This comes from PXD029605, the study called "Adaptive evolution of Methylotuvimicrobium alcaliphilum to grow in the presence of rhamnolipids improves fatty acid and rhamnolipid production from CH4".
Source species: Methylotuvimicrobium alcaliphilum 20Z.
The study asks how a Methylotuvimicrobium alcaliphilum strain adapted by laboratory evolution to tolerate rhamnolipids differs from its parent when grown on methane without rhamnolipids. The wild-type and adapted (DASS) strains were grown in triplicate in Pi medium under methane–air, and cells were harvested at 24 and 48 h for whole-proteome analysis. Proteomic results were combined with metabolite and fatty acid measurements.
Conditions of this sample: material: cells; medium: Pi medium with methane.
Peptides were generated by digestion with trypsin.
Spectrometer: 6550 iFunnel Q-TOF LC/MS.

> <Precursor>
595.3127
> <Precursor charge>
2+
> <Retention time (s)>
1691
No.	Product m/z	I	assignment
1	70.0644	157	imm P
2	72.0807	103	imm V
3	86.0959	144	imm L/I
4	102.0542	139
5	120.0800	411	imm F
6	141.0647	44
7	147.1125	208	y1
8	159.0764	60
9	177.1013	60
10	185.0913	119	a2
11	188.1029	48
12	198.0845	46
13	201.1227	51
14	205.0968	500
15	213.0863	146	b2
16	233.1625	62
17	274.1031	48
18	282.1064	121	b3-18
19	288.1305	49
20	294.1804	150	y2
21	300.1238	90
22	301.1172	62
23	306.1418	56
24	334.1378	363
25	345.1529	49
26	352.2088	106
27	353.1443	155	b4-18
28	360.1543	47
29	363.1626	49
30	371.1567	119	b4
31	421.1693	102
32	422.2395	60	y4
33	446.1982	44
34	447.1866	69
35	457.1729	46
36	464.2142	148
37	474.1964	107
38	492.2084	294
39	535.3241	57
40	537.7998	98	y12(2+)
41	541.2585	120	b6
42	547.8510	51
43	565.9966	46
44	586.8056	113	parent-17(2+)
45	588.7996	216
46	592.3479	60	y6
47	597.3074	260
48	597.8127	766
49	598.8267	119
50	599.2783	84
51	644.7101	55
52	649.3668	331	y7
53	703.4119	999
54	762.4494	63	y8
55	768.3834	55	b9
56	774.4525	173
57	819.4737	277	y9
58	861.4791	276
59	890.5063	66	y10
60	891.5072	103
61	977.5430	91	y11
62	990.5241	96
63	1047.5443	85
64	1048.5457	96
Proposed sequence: DPSAGLGAVGAFK [99%]
Modified residues: none; Explained intensity: 34%; Protein: Methanol dehydrogenase, large subunit (mxaF, G4SV13); Residues whose order the peaks leave open: A8-V9, G10-A11